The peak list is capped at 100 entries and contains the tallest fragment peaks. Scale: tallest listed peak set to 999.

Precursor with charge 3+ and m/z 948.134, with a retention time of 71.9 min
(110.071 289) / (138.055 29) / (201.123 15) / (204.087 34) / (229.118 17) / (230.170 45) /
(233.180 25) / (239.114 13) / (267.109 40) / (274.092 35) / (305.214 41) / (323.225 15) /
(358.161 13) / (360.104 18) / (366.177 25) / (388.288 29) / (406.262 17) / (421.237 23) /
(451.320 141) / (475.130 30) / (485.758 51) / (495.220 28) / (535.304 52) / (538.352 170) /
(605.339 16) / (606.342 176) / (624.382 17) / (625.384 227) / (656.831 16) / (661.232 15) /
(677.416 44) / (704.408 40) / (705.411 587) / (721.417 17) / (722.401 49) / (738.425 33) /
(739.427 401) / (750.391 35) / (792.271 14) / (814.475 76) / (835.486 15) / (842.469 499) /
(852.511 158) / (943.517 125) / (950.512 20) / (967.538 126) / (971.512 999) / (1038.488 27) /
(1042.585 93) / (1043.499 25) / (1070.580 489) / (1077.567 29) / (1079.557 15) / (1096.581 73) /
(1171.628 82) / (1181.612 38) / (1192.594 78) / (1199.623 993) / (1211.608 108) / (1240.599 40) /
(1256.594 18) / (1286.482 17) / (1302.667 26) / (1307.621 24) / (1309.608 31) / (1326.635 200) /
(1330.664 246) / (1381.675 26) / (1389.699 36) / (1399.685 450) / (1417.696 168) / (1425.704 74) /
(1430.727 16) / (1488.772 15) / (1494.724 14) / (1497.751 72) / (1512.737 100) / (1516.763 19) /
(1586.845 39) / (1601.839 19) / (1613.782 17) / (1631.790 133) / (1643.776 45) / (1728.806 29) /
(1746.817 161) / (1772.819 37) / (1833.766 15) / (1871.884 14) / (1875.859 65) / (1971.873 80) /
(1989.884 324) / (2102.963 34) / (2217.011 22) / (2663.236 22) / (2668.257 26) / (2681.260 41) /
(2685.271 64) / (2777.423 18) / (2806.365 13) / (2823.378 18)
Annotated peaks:
- H immonium, 110.071
- internal EV-CO, 201.123
- internal EV, 229.118
- internal HE-CO, 239.114
- internal HE, 267.109
- cleaved tag, 305.214
- internal EVE, 358.161
- internal DDE, 360.104
- internal VHE, 366.177
- b1, 406.262
- y1, 451.320
- internal DDED, 475.130
- internal HEVE, 495.220
- b2, 535.304
- y2, 538.352
- b3, 606.342
- y3, 625.384
- b9-H2O++, 656.831
- a4, 677.416
- b4, 705.411
- y4-H2O, 721.417
- y4-NH3, 722.401
- y4, 739.427
- a5, 814.475
- y5-NH3, 835.486
- b5, 842.469
- y5, 852.511
- a6, 943.517
- y6-NH3, 950.512
- y6, 967.538
- b6, 971.512
- a7, 1042.585
- b7, 1070.580
- y7-NH3, 1079.557
- y7, 1096.581
- a8, 1171.628
- b8-H2O, 1181.612
- b8, 1199.623
- y8, 1211.608
- a9, 1302.667
- y9-NH3, 1309.608
- y9, 1326.635
- b9, 1330.664
- a10, 1389.699
- b10-H2O, 1399.685
- b10, 1417.696
- y10, 1425.704
- a11, 1488.772
- y11-H2O, 1494.724
- y11, 1512.737
- b11, 1516.763
- b12-H2O, 1613.782
- b12, 1631.790
- y12, 1643.776
- b13-H2O, 1728.806
- b13, 1746.817
- y13, 1772.819
- y14, 1871.884
- b14, 1875.859
First choice: (+304.21)-TEAVHEVEMSVDDEDINSSK(+304.21)
Estimated confidence: 99%
Mods: a TMTpro tag on the N-terminus and a TMTpro tag on K20
Theoretical neutral mass: 2841.3835 Da
Order not fixed by the main ion series: none

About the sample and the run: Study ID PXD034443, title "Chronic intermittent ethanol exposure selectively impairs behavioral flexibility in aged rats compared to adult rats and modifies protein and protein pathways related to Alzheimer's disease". Taxonomy: Rattus norvegicus. Sample conditions: material: hippocampus; time: young adult (8 weeks old at start); tmt mix: ethanol gavage and water gavage rats; fraction: 5. Enzyme used for proteolysis: trypsin. Measured on Q Exactive HF.